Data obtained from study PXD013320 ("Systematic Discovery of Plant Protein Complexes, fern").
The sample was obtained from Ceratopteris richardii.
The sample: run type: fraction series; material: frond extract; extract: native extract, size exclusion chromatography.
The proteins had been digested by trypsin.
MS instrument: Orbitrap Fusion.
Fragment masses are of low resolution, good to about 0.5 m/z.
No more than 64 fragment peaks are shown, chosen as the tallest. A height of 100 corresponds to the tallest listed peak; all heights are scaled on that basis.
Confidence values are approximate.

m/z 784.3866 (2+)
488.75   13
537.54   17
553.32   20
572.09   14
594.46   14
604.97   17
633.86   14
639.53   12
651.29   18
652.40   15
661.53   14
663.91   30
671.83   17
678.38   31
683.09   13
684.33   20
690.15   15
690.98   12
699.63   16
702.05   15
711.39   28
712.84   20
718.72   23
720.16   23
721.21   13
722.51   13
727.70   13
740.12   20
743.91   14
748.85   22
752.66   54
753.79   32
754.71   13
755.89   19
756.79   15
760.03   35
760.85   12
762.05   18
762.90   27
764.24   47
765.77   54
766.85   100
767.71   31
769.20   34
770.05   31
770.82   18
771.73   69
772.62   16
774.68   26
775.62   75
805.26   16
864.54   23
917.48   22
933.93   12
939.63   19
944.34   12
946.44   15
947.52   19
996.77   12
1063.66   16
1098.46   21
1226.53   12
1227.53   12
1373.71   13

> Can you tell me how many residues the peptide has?
Length: 14 residues.

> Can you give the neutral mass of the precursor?
The calculation (m/z − 1.00728) × 2 returns 1566.759 Da.

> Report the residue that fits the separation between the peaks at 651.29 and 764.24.
With a residue mass of 113.08, leucine or isoleucine (L/I) matches the gap of 112.95.

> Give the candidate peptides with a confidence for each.
GHFYALDLGGTNFR
Conf.: 0.99

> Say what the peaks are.
- 594.46: y5+
- 651.29: y6+
- 764.24: y7+
- 1063.66: y10+
- 1226.53: y11+
- 1373.71: y12+
- 755.89: y13++
- 917.48: b8+
- 775.62: prec-H2O++
- 1227.53: y11+ 13C

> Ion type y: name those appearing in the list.
y5, y6, y7, y10, y11, y12 and y13.